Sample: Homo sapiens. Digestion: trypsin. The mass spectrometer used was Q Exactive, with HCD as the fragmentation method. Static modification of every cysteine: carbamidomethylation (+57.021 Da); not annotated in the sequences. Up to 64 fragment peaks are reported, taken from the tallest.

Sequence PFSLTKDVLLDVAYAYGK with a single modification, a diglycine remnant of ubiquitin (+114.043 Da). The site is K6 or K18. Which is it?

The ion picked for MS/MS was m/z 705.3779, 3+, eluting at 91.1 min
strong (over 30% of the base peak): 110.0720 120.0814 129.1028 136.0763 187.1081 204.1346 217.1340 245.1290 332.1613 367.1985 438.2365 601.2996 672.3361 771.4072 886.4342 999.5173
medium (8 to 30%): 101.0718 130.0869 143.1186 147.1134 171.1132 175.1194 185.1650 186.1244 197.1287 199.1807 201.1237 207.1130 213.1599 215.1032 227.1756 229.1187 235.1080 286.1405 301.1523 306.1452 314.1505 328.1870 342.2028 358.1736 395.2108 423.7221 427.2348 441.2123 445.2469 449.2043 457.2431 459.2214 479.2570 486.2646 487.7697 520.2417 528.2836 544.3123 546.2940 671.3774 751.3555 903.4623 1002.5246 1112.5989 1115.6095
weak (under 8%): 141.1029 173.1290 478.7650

y3 at 367.1985, y6 at 672.3361 and y8 at 886.4342: consistent with K6, not with K18. With the modification at K6, the peptide reads PFSLTK[+114.0429]DVLLDVAYAYGK.

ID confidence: 99%
Ion assignments:
120.0814 imm. F
129.1028 y1-H2O
130.0869 y1-NH3
136.0763 imm. Y
143.1186 int. VA-CO
147.1134 y1
171.1132 int. VA
173.1290 int. SL-CO
185.1650 int. VL-CO
186.1244 y2-H2O
187.1081 y2-NH3
199.1807 int. LL-CO
201.1237 int. SL
204.1346 y2
207.1130 int. FS-CO
213.1599 int. VL
215.1032 int. DV
217.1340 a2
227.1756 int. LL
229.1187 int. LD
235.1080 int. FS
245.1290 b2
286.1405 int. DVA
301.1523 y5++
306.1452 int. AYA
314.1505 b3-H2O
328.1870 int. DVL
332.1613 b3
342.2028 int. LLD
358.1736 int. K[+114.0429]D
367.1985 y3
427.2348 b4-H2O
438.2365 y4
441.2123 int. TK[+114.0429]D-H2O
445.2469 b4
449.2043 int. DVAY
457.2431 int. K[+114.0429]DV
459.2214 int. TK[+114.0429]D
528.2836 b5-H2O
544.3123 int. SLTK[+114.0429]
546.2940 b5
601.2996 y5
672.3361 y6
771.4072 y7
886.4342 y8
903.4623 b7
999.5173 y9
1002.5246 b8
1112.5989 y10
1115.6095 b9